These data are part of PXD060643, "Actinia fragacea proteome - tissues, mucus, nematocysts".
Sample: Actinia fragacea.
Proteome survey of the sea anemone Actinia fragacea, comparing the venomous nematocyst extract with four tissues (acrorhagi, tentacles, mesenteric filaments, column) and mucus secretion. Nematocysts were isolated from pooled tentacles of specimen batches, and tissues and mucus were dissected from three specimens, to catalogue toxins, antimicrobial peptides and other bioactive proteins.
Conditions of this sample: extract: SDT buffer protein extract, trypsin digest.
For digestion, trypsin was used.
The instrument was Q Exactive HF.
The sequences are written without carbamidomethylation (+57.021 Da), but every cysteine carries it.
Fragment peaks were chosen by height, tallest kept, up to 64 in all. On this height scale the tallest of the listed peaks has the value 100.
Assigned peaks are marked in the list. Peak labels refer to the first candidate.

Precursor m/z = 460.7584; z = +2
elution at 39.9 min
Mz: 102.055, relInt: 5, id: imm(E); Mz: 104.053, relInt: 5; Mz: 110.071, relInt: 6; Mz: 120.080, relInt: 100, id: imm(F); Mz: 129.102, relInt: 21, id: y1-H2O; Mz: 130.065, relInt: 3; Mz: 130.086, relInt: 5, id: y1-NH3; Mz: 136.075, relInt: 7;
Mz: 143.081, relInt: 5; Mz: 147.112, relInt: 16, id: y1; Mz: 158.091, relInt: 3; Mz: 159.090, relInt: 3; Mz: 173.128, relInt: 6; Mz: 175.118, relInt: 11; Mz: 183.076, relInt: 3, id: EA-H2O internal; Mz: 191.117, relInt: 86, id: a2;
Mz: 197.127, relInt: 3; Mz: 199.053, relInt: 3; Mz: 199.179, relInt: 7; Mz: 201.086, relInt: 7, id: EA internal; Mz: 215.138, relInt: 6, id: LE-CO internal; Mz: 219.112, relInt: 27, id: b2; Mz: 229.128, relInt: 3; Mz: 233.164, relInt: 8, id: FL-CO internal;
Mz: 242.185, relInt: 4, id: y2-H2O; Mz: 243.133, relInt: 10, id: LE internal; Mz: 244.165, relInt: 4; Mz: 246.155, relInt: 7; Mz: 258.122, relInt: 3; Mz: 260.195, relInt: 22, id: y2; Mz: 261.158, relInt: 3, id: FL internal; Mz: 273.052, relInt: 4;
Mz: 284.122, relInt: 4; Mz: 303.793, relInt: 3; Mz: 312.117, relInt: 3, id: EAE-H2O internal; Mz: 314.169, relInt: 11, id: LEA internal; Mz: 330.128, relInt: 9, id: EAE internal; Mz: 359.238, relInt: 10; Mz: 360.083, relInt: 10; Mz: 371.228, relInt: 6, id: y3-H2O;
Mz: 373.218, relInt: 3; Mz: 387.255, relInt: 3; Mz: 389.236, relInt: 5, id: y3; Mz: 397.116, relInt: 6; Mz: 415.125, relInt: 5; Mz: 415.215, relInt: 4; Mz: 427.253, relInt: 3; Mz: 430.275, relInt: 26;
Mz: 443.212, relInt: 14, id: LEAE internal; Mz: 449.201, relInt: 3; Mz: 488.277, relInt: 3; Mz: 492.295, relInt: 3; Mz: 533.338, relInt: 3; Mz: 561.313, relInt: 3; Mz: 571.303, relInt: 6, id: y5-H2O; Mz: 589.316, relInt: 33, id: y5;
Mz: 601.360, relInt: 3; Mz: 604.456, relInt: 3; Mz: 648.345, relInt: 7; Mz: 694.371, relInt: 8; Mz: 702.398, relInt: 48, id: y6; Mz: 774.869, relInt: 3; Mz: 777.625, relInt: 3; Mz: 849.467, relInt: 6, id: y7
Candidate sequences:
#1 AFLEAELK - 0.99
Modifications: none; Elemental formula: C43H69N9O13; Explained intensity: 70%; Bonds covered: 6 of 7; Protein match: Tropomyosin-2-like (LOC116287308, A0A6P8H2K8); Residues: 189-196; Precursor neutral mass: 919.502 Da; Peptide ends: one end was not made by the enzyme